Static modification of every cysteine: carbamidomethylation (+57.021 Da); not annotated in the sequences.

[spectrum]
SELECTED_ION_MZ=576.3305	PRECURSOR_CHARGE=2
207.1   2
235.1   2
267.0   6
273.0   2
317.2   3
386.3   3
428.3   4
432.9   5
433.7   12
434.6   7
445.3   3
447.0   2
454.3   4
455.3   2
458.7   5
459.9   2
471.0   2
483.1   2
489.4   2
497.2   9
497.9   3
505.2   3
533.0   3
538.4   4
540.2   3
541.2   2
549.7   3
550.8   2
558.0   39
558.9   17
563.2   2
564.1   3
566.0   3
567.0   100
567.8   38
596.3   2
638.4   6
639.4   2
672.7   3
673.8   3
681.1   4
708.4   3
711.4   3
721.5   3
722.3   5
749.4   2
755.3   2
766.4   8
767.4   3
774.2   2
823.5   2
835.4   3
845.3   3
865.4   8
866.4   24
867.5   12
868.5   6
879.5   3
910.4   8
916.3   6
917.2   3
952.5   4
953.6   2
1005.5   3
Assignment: SANLQALHGLK - secure, 99%
Molecular formula: C50H86N16O15; Bond coverage: 6 of 10; Protein's organism: Chlamydomonas reinhardtii; Neutral mass: 1150.646 Da; Order taken from the database: S1-N3, A6-L7, G9-L10
Fragment assignments:
497.2  b(5)-17 or y(9)^2+
766.4  y(7)
638.4  y(6)
454.3  y(4)
767.4  y(7) 13C
835.4  b(8)
879.5  y(8)
317.2  y(3)
386.3  b(4)
1005.5  b(10)
639.4  y(6) 13C
273.0  b(3)

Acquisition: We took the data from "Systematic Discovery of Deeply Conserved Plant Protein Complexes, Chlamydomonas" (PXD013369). The specimen is from Chlamydomonas reinhardtii. Experimental condition: run type: fraction series; strain: UTEX 2337 (cell wall-less); material: whole cells; extract: nuclear extract (CelLytic PN kit); method: size exclusion fractionation (BioSep-SEC-s4000), Orbitrap Fusion; fraction: 14. The digest was prepared with trypsin. Expect fragment mass errors of up to 0.5 m/z.